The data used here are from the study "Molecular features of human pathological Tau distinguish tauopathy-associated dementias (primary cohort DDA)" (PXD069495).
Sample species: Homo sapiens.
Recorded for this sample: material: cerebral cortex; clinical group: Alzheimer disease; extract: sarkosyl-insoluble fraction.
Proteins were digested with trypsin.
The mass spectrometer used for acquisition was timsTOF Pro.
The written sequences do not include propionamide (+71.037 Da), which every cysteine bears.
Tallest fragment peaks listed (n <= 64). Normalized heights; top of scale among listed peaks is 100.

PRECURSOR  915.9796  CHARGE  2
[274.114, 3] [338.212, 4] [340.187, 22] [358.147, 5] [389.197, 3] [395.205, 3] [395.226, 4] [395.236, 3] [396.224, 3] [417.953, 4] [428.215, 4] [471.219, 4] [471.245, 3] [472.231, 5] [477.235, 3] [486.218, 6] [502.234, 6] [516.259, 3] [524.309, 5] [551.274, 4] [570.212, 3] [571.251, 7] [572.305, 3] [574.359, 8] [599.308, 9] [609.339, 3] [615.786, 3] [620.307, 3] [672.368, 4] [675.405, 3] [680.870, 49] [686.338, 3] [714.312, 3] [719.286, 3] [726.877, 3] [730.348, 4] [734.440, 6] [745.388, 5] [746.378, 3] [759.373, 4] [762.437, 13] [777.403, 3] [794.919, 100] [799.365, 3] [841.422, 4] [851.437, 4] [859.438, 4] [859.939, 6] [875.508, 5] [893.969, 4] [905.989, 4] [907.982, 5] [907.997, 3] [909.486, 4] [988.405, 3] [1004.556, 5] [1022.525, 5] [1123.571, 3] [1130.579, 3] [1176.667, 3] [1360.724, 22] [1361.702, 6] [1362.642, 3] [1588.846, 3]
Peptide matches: {"LEPMPSTAEISTSGAVLK": "99%"}
Mods: none | Elemental formula: C79H135N19O28S | Share of listed intensity explained: 61% | Cleavages seen: 10 of 17 | Specificity: one end was not made by the enzyme | Order not shown by the fragments: P5-S6, T7-A8, S13-K18
Ion assignments: y6 574.359; y7 675.405; y8 762.437; y9 875.508; y10 1004.556; y12 1176.667; y14 1360.724; y14 2+ 680.870; y15 2+ 746.378; y16 1588.846; y16 2+ 794.919; y17 2+ 859.438; b3 340.187; b4 471.219; y14-NH3 2+ 672.368; int(PSTAE) 486.218; int(PSTAEI) 599.308; y17 2+ 13C 859.939